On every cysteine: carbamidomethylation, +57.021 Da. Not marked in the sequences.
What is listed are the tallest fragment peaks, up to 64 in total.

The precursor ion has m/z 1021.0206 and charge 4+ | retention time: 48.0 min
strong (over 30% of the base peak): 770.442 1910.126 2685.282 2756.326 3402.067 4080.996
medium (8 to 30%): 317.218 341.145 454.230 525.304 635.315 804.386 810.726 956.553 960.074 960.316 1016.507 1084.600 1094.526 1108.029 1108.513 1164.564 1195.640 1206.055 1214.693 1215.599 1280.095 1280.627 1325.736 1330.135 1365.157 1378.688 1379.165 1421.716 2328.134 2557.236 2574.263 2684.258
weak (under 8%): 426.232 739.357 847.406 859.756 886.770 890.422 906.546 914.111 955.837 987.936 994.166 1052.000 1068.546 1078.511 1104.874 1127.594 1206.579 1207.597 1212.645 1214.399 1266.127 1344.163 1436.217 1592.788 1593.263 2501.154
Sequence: YISRDQVSEEETNHERQILTQQALQEGKPENIVAK
Chance of being right: 0.90
Could also be: none
Explained intensity: 49%
Bond coverage: 11 of 34
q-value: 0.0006
Stretches of unproven order: Y1-D5, Q6-E9, E10-I18, T20-Q21, E26-K28, P29-I32, V33-K35
Peak identities: 317.22 [y3 +VAK]; 770.44 [y7]; 1084.60 [y10 +EGK]; 1212.65 [y11 +Q]; 1325.74 [y12 +L]; 635.32 [b5]; 1078.51 [b9]; 1108.03 [b18^2]; 2328.13 [b19 +L]; 1164.56 [b19^2]; 2557.24 [b21 +TQ]; 2685.28 [b22 +Q]; 2756.33 [b23 +A]; 1195.64 [y11-17]; 1206.58 [b20-17^2]; 1016.51 [p-18^4]; 341.15 [int. PEN]; 454.23 [int. PENI]

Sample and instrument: Digestion protease: trypsin.